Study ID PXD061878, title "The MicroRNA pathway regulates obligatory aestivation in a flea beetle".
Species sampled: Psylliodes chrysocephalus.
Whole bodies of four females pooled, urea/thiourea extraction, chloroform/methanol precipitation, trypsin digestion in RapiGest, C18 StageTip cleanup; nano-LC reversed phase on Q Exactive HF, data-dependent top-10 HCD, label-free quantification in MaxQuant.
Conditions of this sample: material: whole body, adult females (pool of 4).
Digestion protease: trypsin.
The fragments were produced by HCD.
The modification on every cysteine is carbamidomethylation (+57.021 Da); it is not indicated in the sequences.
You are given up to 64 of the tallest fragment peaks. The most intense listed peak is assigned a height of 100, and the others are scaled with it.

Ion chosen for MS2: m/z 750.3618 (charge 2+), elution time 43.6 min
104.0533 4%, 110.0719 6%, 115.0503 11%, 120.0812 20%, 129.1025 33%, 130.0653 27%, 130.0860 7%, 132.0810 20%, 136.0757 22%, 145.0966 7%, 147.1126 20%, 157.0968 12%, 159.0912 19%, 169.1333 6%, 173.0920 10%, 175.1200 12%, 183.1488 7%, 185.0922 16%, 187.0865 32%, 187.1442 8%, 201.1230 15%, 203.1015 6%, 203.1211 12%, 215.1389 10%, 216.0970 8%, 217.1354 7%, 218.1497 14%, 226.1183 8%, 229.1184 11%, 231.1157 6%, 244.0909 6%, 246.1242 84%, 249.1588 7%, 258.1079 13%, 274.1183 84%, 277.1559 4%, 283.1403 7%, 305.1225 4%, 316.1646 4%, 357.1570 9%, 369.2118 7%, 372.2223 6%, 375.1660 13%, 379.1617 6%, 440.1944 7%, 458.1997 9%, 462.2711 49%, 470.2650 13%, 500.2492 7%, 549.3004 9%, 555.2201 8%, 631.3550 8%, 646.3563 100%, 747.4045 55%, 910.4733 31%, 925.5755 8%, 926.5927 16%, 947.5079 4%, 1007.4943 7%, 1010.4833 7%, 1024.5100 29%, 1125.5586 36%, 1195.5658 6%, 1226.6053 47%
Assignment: SWTTNYTPSPFAK, confident, 99%
Molecular formula: C70H98N16O21; Monoisotopic mass: 1498.7092 Da; Precursor error: -0.1 ppm; Cleavages seen: 10 of 12; Protein match: Serine/threonine-protein phosphatase PGAM5, mitochondrial (PSYICH_LOCUS9132, A0A9P0CTH6); Protein positions: 34-46; Protein's organism: Psylliodes chrysocephalus; Precursor neutral mass: 1498.709 Da; Specificity: one end was not made by the enzyme; Order taken from the database: S1-W2, P10-F11
Annotation: 147.1126 y1, 218.1497 y2, 462.2711 y4, 549.3004 y5, 646.3563 y6, 747.4045 y7, 910.4733 y8, 1024.5100 y9, 1125.5586 y10, 1226.6053 y11, 274.1183 b2, 375.1660 b3, 129.1025 y1-H2O, 130.0860 y1-NH3, 201.1230 y2-NH3, 357.1570 b3-H2O, 458.1997 b4-H2O, 246.1242 a2, 157.0968 int PS-CO, 185.0922 int PS, 203.1015 int TT, 216.0970 int TN, 316.1646 int PFA, 379.1617 int TNY, 500.2492 int PSPFA, 120.0812 imm(F), 136.0757 imm(Y), 159.0912 imm(W)